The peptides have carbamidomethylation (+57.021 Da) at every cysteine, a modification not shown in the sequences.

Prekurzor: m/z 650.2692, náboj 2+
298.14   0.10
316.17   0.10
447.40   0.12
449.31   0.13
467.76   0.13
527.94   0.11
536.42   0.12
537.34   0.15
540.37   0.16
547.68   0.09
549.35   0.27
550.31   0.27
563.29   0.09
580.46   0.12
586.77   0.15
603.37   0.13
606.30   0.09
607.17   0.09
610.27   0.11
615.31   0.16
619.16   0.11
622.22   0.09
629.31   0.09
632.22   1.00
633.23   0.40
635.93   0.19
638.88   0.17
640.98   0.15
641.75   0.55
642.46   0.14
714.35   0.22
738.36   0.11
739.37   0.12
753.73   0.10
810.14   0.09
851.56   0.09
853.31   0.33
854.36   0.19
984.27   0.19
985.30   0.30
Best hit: DSIMDSTTNCR, probability 99%
Elemental formula: C48H82N16O22S2 | Precursor mass error: +0.6 ppm | Matched intensity: 33% | Cleavages seen: 6 of 10 | Taxon: Ceratopteris richardii | Residues the ladder does not order: D1-S2, S6-T7, N9-R11
Fragment matches:
- y3, 449.31
- y4, 550.31
- y6, 738.36
- y7, 853.31
- y8, 984.27
- y9++, 549.35
- b3, 316.17
- b4, 447.40
- b8, 851.56
- b3-H2O, 298.14
- precursor-H2O++, 641.75
- y7 isotope, 854.36

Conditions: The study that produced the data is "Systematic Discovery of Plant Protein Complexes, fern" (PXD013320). Material from Ceratopteris richardii was analysed. Proteins were subjected to digestion with trypsin. Instrument of acquisition: Orbitrap Fusion. Fragment m/z values are accurate only to about 0.5.